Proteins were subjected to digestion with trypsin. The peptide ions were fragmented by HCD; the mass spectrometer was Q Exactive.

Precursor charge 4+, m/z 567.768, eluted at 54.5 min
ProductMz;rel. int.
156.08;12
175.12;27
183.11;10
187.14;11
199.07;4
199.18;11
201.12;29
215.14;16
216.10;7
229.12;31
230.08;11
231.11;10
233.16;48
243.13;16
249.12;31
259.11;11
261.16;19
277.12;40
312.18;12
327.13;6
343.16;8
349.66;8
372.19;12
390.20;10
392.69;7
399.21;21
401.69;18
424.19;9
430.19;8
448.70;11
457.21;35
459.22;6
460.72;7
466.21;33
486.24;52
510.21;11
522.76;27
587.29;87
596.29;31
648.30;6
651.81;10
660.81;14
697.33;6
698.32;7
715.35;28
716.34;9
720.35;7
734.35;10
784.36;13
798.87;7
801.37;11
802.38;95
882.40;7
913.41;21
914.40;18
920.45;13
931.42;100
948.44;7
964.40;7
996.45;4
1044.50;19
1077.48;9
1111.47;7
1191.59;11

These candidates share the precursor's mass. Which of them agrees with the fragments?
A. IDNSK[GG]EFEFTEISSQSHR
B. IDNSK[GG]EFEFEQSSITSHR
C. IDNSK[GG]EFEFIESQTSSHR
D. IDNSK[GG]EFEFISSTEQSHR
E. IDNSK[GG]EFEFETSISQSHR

Choose C, IDNSK[GG]EFEFIESQTSSHR. Matched ions (b and y): 17 for A, 16 for B, 22 for C, 18 for D and 17 for E.

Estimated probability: 99%
Peak assignments: y1 (175.12) | y2 (312.18) | y3 (399.21) | y4 (486.24) | y5 (587.29) | y6 (715.35) | y7 (802.38) | y7^2 (401.69) | y8 (931.42) | y8^2 (466.21) | y9 (1044.50) | y9^2 (522.76) | y10^2 (596.29) | y11^2 (660.81) | y12^2 (734.35) | y13^2 (798.87) | b2 (229.12) | b3 (343.16) | b4 (430.19) | b6 (801.37) | b7 (948.44) | b8 (1077.48) | y6-H2O (697.33) | y6-NH3 (698.32) | y6-NH3^2 (349.66) | y7-H2O^2 (392.69) | y8-H2O (913.41) | y8-NH3 (914.40) | y8-H2O^2 (457.21) | y11-H2O^2 (651.81) | a2 (201.12) | a7 (920.45) | int(IE-CO) (215.14) | int(SQ) (216.10) | int(DN) (230.08) | int(FI-CO) (233.16) | int(IE) (243.13) | int(EF-CO) (249.12) | int(EF-H2O) (259.11) | int(FI) (261.16) | int(EF) (277.12) | int(K[GG]E) (372.19) | int(EFI) (390.20) | int(FEF) (424.19) | int(SK[GG]E) (459.22) | int(K[GG]EFE) (648.30)